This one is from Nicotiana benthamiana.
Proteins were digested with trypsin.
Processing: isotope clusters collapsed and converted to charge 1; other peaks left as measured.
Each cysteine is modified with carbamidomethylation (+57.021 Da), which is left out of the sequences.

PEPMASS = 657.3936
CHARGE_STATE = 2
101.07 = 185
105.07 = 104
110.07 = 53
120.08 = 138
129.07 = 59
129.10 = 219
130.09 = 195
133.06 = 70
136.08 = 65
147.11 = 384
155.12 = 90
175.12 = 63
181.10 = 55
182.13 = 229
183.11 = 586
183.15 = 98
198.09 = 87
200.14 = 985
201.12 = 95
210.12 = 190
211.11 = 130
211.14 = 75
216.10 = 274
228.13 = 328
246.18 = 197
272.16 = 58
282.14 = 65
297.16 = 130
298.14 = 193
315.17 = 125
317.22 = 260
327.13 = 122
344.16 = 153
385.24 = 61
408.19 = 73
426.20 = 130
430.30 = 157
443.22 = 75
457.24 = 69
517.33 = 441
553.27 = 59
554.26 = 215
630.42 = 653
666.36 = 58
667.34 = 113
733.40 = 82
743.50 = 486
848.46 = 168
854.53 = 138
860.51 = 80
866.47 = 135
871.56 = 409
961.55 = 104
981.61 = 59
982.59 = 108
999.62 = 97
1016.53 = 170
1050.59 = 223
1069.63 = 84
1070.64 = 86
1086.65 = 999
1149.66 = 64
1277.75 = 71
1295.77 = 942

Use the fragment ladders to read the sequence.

Since the precursor at m/z 657.3936 has charge 2+, its neutral mass is 1312.773 Da.

The y-ion series, read from the C-terminus, with a start of 19.018 (water plus a proton):
y1 147.11: +128.09 = K
y2 246.18: +99.07 = V
y3 317.22: +71.04 = A
y4 430.30: +113.08 = L/I
y5 517.33: +87.03 = S
y6 630.42: +113.09 = L/I
y7 743.50: +113.08 = L/I
y8 871.56: +128.06 = Q
y9 999.62: +128.06 = Q
y10 1086.65: +87.03 = S
Spacing between the final y ion and MH+: 227.13 = possibly A + R, or L/I + N, or Q + V (order not shown)

b ions read from the N-terminal end; the starting point is a proton (1.007):
b2 228.13: +227.12 = possibly A + R, or L/I + N, or Q + V (order not shown)
b3 315.17: +87.04 = S
b4 443.22: +128.05 = Q

Partial sequence: <gap 227.12>SQQLLSLAVK. L is written for L/I.

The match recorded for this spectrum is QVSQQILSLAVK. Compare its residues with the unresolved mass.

- QV: calculated 227.127, observed 227.12
Whole peptide: calculated 1312.771 Da, measured 1312.773.

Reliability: 99%
Annotated peaks: 101.07: a1, 129.10: y1-18, 130.09: y1-17, 147.11: y1, 183.11: internal-LS-18, 198.09: internal-SQ-18, 200.14: a2, 201.12: internal-LS, 210.12: b2-18, 211.11: b2-17, 216.10: internal-SQ, 228.13: b2, 246.18: y2, 272.16: internal-SLA, 297.16: b3-18, 298.14: b3-17, 315.17: b3, 317.22: y3, 344.16: internal-SQQ, 385.24: internal-LSLA, 426.20: b4-17, 430.30: y4, 443.22: b4, 457.24: internal-SQQI, 517.33: y5, 553.27: b5-18, 554.26: b5-17, 630.42: y6, 666.36: b6-18, 667.34: b6-17, 743.50: y7, 854.53: y8-17, 866.47: b8-18, 871.56: y8, 981.61: y9-18, 982.59: y9-17, 999.62: y9, 1050.59: b10-18, 1069.63: y10-17, 1086.65: y10, 1149.66: b11-18